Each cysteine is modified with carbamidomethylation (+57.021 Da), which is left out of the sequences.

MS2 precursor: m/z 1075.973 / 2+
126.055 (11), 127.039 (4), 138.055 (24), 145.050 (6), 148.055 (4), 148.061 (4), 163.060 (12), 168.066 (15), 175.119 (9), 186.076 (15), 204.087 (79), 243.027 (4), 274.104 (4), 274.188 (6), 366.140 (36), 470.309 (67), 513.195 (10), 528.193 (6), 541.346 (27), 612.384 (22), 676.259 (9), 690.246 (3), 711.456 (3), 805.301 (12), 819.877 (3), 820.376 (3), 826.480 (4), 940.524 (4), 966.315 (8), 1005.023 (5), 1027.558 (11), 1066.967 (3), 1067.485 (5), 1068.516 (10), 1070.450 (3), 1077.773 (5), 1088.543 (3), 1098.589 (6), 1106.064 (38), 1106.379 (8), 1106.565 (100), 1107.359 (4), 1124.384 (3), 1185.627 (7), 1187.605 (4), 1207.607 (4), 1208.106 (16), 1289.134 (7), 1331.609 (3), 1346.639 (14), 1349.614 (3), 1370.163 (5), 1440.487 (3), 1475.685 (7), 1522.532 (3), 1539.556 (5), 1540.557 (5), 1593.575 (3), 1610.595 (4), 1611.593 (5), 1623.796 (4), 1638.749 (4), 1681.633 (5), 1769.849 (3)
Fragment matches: no assignments
First choice: unidentified
Neutral mass: 2149.931 Da

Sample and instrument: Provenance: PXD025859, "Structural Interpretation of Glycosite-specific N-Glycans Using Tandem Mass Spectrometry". Sample details: organism: Mus musculus; material: brain; treatment: sialidase. The protease here was trypsin. Run on Orbitrap Fusion Lumos, fragmented with HCD.